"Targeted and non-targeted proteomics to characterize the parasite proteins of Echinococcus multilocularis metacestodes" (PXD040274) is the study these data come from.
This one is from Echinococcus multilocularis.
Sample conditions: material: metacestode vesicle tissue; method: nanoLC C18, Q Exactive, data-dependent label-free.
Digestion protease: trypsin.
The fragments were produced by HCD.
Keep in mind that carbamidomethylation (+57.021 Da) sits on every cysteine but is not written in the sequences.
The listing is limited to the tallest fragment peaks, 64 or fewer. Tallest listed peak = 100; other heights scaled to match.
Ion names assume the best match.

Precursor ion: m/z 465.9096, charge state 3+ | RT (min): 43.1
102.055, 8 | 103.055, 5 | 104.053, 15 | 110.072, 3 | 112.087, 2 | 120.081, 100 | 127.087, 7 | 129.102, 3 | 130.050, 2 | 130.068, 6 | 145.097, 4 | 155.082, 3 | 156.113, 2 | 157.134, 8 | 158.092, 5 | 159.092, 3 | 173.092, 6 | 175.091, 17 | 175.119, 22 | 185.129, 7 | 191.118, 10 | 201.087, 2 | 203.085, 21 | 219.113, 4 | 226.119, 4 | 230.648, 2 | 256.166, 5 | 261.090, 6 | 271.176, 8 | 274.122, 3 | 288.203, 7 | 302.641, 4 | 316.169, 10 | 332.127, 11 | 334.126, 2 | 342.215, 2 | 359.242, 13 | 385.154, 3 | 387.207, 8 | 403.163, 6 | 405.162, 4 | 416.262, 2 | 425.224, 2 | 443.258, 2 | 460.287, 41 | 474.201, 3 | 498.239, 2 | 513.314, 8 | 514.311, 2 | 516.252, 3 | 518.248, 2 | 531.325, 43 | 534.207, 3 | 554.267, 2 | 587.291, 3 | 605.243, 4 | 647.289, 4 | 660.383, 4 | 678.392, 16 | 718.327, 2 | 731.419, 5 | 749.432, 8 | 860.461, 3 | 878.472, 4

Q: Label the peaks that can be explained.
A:
175.12	y1 +R
288.20	y2 +L
359.24	y3 +A
460.29	y4 +T
230.65	y4(2+)
531.33	y5 +A
678.39	y6 +F
749.43	y7 +A
878.47	y8 +E
203.09	b2 +MA
316.17	b3 +I
387.21	b4 +A
518.25	b5 +M
647.29	b6 +E
718.33	b7 +A
158.09	y1-NH3
271.18	y2-NH3
342.22	y3-NH3
443.26	y4-NH3
513.31	y5-H2O
660.38	y6-H2O
731.42	y7-H2O
860.46	y8-H2O
175.09	a2
145.10	int AT-CO
155.08	int AT-H2O
157.13	int AI-CO
173.09	int AT
185.13	int AI
191.12	int AF-CO
201.09	int EA
219.11	int AF
256.17	int AIA
261.09	int ME
332.13	int AME
403.16	int AMEA
102.06	E immonium
104.05	M immonium
112.09	R-NH3 immonium
120.08	F immonium

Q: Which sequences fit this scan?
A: MAIAMEAFATALR - 0.99

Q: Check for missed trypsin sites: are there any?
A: None present.

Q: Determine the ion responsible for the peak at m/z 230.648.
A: The signal at m/z 230.648 corresponds to y4(2+), namely the last 4 residues (TALR), charge 2+.